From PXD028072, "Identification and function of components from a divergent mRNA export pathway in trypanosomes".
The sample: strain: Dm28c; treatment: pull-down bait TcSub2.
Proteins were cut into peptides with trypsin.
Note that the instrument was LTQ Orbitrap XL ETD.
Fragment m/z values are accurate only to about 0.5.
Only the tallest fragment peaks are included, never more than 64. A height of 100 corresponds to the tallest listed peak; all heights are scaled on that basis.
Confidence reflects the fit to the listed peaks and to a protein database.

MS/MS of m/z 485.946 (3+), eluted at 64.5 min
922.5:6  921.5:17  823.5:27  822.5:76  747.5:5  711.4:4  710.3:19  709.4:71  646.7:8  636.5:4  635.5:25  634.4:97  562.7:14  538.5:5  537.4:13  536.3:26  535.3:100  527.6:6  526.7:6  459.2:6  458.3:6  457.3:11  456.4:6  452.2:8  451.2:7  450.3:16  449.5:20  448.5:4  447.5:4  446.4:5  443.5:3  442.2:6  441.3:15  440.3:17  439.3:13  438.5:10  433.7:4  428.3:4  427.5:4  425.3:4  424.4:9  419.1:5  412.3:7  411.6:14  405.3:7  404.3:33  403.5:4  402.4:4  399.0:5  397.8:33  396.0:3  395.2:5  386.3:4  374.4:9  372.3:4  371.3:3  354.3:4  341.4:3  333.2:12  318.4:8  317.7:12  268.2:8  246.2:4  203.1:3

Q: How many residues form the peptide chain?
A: The peptide is 15 residues long.

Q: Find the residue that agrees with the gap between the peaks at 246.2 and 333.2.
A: Gap of 87.0 observed, consistent with residue mass 87.0 for serine (S).

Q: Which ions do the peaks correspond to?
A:
ion	m/z
y2	246.2
y3	333.2
y4	404.3
y5	535.3
y5++	268.2
y6	634.4
y6++	317.7
y7	747.5
y7++	374.4
b5	424.4
b8	709.4
b9	822.5
b9++	411.6
b10	921.5
b12++	562.7
y4-H2O	386.3
y4 13C	405.3
y5 13C	536.3
y6 13C	635.5
b8 13C	710.3
b9 13C	823.5
b10 13C	922.5

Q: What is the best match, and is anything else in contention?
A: LPAAALGDIVMASVK
Assignment confidence: 99%
Not ruled out: none

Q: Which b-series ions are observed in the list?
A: b5, b8, b9, b10 and b12.

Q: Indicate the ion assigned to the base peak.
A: The m/z 535.3 peak is y5, meaning the last 5 residues (MASVK), charge 1+.